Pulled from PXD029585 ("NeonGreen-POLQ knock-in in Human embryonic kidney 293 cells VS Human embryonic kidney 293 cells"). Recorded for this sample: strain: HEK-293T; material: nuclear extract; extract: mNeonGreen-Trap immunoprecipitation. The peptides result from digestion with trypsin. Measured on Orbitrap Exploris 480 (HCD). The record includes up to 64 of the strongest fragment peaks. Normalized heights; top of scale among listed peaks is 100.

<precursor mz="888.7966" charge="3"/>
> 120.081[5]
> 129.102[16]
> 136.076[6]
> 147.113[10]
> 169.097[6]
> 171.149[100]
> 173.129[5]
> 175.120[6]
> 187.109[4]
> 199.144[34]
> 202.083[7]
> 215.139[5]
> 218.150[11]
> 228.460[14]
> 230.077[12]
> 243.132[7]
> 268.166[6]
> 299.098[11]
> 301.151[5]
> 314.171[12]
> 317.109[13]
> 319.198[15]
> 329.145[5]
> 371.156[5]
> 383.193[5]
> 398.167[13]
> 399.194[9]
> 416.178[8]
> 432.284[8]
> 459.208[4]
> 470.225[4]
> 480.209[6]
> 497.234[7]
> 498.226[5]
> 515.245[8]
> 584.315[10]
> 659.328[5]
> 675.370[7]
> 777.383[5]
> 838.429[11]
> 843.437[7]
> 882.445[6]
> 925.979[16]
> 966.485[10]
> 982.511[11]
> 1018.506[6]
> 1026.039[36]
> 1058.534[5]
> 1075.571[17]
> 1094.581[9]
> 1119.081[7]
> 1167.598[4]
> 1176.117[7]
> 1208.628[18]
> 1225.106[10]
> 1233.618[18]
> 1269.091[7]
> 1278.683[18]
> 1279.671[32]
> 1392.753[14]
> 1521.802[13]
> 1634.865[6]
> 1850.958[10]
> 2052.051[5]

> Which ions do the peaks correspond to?
147.113 y1, 218.150 y2, 319.198 y3, 432.284 y4, 675.370 y6, 838.429 y7, 966.485 y8, 1094.581 y9, 1208.628 y10, 1279.671 y11, 1392.753 y12, 1521.802 y13, 1634.865 y14, 1850.958 y16, 925.979 y16²⁺, 982.511 y17²⁺, 1026.039 y18²⁺, 1075.571 y19²⁺, 1119.081 y20²⁺, 1176.117 y21²⁺, 1233.618 y22²⁺, 199.144 b2, 314.171 b3, 515.245 b5, 129.102 y1-H2O, 1167.598 y21-NH3²⁺, 1225.106 y22-NH3²⁺, 497.234 b5-H2O, 498.226 b5-NH3, 171.149 a2, 169.097 int(SV-H2O), 187.109 int(SV), 202.083 int(NS), 215.139 int(LT), 230.077 int(DN), 243.132 int(EL), 299.098 int(DNS-H2O), 301.151 int(NSV), 317.109 int(DNS), 329.145 int(VDN), 416.178 int(VDNS), 459.208 int(SELE), 136.076 immonium Y

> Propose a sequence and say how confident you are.
VVDNSVSLSELELANKQYNELTAK (prob. 99%)